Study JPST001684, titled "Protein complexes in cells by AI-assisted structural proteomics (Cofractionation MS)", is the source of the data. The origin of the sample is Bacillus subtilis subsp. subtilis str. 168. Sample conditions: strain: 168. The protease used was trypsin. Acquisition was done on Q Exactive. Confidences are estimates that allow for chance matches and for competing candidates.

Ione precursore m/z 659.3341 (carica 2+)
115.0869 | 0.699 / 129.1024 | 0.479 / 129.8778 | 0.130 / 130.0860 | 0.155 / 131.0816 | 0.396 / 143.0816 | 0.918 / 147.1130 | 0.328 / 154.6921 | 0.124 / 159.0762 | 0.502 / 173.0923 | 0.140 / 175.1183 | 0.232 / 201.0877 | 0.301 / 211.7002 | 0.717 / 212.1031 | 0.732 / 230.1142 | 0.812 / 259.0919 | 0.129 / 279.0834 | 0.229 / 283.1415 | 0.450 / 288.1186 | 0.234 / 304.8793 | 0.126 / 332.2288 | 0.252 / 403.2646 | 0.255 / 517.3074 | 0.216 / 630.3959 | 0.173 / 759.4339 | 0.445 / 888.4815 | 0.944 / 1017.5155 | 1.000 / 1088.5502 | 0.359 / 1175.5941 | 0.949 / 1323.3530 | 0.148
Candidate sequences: {"AASAEEELNAGKK": "99%"}
Mods: none
Chemical formula: C54H92N16O22
Monoisotopic mass: 1316.6572 Da
Explained intensity: 86%
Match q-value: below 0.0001
Order not shown by the fragments: G11-K12
Marked peaks: a2 = 115.0869, y1-H2O = 129.1024, y1-NH3 = 130.0860, internal AS-CO = 131.0816, b2 = 143.0816, y1 = 147.1130, internal AS = 159.0762, internal AE-CO = 173.0923, internal AE = 201.0877, b3-H2O = 212.1031, b3 = 230.1142, internal EE = 259.0919, b4-H2O = 283.1415, internal SAE = 288.1186, y3 = 332.2288, y4 = 403.2646, y5 = 517.3074, y6 = 630.3959, y7 = 759.4339, y8 = 888.4815, y9 = 1017.5155, y10 = 1088.5502, y11 = 1175.5941